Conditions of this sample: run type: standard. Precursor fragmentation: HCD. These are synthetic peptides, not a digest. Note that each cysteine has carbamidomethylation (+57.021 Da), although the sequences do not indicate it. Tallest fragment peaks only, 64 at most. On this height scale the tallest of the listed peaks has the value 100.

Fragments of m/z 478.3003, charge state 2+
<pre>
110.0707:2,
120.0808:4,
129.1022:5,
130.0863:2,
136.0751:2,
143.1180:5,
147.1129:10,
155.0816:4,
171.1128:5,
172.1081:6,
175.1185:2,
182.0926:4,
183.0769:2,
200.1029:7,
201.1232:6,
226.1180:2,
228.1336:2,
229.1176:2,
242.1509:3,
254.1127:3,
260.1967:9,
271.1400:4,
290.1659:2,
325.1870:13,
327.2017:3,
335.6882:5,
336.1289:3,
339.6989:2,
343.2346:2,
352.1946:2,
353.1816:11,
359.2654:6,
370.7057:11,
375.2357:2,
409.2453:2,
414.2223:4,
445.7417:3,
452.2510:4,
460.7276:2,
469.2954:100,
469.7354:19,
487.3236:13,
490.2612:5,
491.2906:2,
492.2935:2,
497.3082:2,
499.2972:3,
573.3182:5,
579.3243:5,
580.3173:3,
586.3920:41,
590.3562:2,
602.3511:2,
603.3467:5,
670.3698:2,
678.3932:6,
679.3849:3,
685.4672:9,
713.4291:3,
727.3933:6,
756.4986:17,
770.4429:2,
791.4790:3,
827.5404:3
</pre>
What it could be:
  QAAVVQVLK | very strong
PTMs: none | Formula: C43H78N12O12 | Monoisotopic mass: 954.5862 Da | Mass error: -0.2 ppm | Intensity explained: 68% | Observed mass: 954.586 Da
Assignments: 129.10 y1-18; 130.09 y1-17; 143.12 internal AV-28; 147.11 y1; 171.11 internal AV; 172.11 a2; 182.09 b2-18; 183.08 b2-17; 200.10 b2; 228.13 internal VQ; 242.15 internal AAV; 254.11 b3-17; 260.20 y2; 271.14 b3; 327.20 internal VVQ; 343.23 y6^2; 352.19 b4-18; 353.18 b4-17; 359.27 y3; 452.25 b5-17; 469.30 parent-18^2; 487.32 y4; 579.32 b6-18; 586.39 y5; 678.39 b7-18; 685.47 y6; 756.50 y7; 791.48 b8-18; 827.54 y8